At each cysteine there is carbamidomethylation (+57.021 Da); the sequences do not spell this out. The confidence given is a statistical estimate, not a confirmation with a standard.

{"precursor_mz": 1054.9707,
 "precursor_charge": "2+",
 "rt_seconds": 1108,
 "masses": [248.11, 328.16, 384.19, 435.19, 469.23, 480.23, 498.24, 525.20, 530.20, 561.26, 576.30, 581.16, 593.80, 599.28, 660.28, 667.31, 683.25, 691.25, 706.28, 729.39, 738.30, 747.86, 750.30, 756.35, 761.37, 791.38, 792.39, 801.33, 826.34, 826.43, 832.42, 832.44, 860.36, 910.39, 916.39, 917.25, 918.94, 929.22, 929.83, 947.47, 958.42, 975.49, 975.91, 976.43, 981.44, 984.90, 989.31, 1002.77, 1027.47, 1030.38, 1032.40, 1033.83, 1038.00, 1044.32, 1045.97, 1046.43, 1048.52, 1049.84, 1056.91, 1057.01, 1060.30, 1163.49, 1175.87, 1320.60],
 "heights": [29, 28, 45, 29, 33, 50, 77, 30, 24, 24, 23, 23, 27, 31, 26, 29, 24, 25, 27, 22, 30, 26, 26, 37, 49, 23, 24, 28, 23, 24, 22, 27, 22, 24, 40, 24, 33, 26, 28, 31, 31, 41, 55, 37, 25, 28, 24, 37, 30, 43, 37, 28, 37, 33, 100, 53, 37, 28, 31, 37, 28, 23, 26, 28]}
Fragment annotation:
mz,ion
384.19,b4
480.23,b5-H2O
498.24,b5
561.26,y4
599.28,b6
660.28,y12-NH3++
761.37,y6
832.42,y7
860.36,b9
1045.97,prec-H2O++
1163.49,b12
Interpretation: GPQTNTSSSSDTNASIEQER
Estimated probability: 0.90
PTMs: none | Formula: C81H133N27O39 | Calculated mass: 2107.9254 Da | Precursor mass error: +0.7 ppm | Explained intensity: 23% | Backbone bonds with an ion: 8 of 19 | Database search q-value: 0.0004 | Observed mass: 2107.927 Da | Order taken from the database: G1-T4, S10-T12, S15-I16, E17-R20

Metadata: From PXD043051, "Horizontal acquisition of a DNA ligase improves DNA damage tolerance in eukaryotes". Sample source (organism): Adineta vaga. Recorded for this sample: material: whole animal soluble protein extract. Proteins were cut into peptides with trypsin. The measurements were made on timsTOF Pro.